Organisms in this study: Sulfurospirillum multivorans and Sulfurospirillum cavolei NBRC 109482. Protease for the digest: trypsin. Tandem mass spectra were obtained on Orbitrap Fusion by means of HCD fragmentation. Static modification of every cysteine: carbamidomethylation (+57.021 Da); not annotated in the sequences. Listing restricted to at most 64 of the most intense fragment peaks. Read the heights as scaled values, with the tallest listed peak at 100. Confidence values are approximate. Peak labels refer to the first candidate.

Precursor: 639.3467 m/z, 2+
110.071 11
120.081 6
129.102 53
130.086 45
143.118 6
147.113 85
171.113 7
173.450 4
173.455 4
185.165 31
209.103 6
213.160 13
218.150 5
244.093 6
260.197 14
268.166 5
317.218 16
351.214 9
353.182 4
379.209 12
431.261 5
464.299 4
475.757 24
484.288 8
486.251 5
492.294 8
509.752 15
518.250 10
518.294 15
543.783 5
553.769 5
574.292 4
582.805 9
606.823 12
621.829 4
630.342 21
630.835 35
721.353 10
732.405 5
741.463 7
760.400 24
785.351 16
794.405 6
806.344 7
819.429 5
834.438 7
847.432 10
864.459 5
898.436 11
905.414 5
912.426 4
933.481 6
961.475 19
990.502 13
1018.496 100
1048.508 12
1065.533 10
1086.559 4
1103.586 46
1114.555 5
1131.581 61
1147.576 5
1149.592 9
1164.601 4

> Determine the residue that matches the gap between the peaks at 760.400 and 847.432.
gap=87.032; residue=serine (S); residue mass=87.032

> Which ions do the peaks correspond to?
147.113: y1
260.197: y2
317.218: y3
431.261: y4
518.294: y5
794.405: y7
475.757: y8 2+
1065.533: y9
1164.601: y10
582.805: y10 2+
213.160: b2
484.288: b4
760.400: b6
847.432: b7
961.475: b8
1018.496: b9
509.752: b9 2+
1131.581: b10
129.102: y1-H2O
130.086: y1-NH3
933.481: y8-NH3
1048.508: y9-NH3
1147.576: y10-NH3
574.292: y10-NH3 2+
1114.555: b10-NH3
185.165: a2
732.405: a6
990.502: a9
1103.586: a10
630.342: prec-H2O 2+
630.835: prec-NH3 2+
143.118: internal GL-CO
171.113: internal GL
120.081: F immonium

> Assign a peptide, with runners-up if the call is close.
IVDRFESNGLK
Estimated confidence: very strong

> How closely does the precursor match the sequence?
Calculated m/z: 639.3461; error: +1.0 ppm.

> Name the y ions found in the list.
y1, y2, y3, y4, y5, y7, y8, y9 and y10.

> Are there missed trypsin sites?
Number missed: 1, directly after R4.

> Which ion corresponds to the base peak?
m/z 1018.496 is assigned as b9, that is, the first 9 residues (IVDRFESNG), charge 1+.